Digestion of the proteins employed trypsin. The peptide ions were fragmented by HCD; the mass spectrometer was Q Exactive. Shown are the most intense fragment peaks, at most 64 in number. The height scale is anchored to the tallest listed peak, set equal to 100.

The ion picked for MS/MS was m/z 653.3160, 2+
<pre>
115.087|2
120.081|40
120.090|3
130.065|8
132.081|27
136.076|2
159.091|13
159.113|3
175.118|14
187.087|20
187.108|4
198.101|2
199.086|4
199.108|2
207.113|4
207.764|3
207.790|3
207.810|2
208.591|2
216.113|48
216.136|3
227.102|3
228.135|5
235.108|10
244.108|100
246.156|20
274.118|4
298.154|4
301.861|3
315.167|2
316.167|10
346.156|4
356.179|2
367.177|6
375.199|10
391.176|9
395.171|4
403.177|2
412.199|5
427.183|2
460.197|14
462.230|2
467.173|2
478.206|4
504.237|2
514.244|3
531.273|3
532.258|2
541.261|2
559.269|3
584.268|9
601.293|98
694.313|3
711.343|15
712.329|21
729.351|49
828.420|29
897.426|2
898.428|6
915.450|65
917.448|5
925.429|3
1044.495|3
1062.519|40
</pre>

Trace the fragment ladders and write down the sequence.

Precursor m/z 653.3160 at 2+ works out to 1304.617 Da neutral mass.

y series from the C-terminal end, starting value H2O + H+ (19.018):
y1 175.118: +156.100 = R
y2 246.156: +71.038 = A
y3 375.199: +129.043 = E
y4 504.237: +129.038 = E
y5 601.293: +97.056 = P
y6 729.351: +128.058 = Q
y7 828.420: +99.069 = V
y8 915.450: +87.030 = S
y9 1062.519: +147.069 = F
Remainder from the last y ion to MH+: 243.11 = a gap that fits D + K, or G + W (order open)

b fragments, read from the N-terminus, starting with one proton (1.007):
b2 244.108: +243.101 = a gap that fits D + Q, or E + N, or G + W (order open)
b3 391.176: +147.068 = F
b4 478.206: +87.030 = S

What the steps support is (243.101 Da)FSVQPEEAR; they leave the rest open.

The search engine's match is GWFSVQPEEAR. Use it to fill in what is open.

- GW: calculated 243.101, observed 243.101
The whole peptide comes to 1304.615 Da, against 1304.617 measured.

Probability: 99%
Identified fragments: 244.11 [b2], 601.29 [y5], 915.45 [y8], 729.35 [y6], 216.11 [a2], 120.08 [imm F], 1062.52 [y9], 828.42 [y7], 712.33 [y6-NH3], 246.16 [y2], 711.34 [y6-H2O], 460.20 [b4-H2O], 175.12 [y1], 159.09 [imm W], 375.20 [y3], 235.11 [internal FS], 584.27 [y5-NH3], 391.18 [b3], 898.43 [y8-NH3], 228.14 [internal VQ], 478.21 [b4], 207.11 [internal FS-CO], 187.11 [internal SV], 559.27 [b5-H2O], 159.11 [internal SV-CO], 227.10 [internal PE], 427.18 [internal PEEA], 504.24 [y4], 315.17 [internal SVQ], 199.11 [internal PE-CO]